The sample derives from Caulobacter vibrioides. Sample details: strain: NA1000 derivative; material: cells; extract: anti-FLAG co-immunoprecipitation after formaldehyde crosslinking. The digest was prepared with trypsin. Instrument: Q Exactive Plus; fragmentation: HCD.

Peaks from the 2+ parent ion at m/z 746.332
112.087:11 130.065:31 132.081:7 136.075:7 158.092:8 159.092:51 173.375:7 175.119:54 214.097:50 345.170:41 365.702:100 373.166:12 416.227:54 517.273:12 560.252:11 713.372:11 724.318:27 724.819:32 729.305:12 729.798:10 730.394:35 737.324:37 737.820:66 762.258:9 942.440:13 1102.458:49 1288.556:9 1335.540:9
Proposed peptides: {"WWC(cam)NDGRTPGSR": 0.90}
PTMs: carbamidomethylation on C3; Calculated mass: 1490.6473 Da; Explained intensity: 68%; Protein: Lysozyme C (LYZ, P00698); Location: 80-91; Neutral mass: 1490.649 Da; Stretches of unproven order: C3-D5, G6-R7, P9-S11
Peak assignments:
  175.119 y1
  416.227 y4
  517.273 y5
  730.394 y7
  365.702 y7 2+
  560.252 y10 2+
  373.166 b2
  158.092 y1-NH3
  713.372 y7-NH3
  942.440 y9-NH3
  1288.556 y11-NH3
  345.170 a2
  737.324 precursor-H2O 2+
  737.820 precursor-NH3 2+
  112.087 imm(R-NH3)
  159.092 imm(W)